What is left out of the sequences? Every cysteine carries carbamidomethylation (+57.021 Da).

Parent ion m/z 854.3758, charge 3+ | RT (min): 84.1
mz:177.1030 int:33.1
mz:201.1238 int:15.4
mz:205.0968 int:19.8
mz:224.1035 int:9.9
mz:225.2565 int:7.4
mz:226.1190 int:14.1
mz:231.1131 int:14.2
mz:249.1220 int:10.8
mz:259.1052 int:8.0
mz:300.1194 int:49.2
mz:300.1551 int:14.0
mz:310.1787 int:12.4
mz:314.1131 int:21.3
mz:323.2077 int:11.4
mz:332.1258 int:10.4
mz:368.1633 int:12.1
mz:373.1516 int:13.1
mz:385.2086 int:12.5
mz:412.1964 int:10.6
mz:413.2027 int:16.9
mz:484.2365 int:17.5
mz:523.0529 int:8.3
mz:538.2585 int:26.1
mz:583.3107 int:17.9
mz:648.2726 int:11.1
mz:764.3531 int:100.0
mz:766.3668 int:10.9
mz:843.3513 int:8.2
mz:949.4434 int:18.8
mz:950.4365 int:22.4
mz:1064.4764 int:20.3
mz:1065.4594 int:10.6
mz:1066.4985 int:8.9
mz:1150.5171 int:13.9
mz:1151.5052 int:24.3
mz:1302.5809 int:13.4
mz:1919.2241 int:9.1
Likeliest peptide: GFYPSDISVEWESN(+0.98)GQPENNYK
Match probability: 85%
Molecular formula: C114H157N27O41; Theoretical neutral mass: 2560.1030 Da; Precursor error: +1.0 ppm; Matched intensity: 55%; Bond coverage: 8 of 21; From protein: Immunoglobulin heavy constant gamma 2 (IGHG2, P01859); Species: Homo sapiens; Precursor neutral mass: 2560.106 Da
Marked peaks: 310.1787 [y2], 538.2585 [y4], 764.3531 [y6], 949.4434 [y8], 1064.4764 [y9], 1151.5052 [y10], 205.0968 [b2], 368.1633 [b3], 177.1030 [a2], 201.1238 [internal IS], 226.1190 [internal QP], 300.1194 [internal PSD], 413.2027 [internal PSDI]

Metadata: Sampled organism(s): Homo sapiens. Experimental condition: material: wound fluid; clinical group: fingertip amputation wound; treatment: silicone finger cap. Protease: trypsin. The spectra were recorded on Q Exactive HF.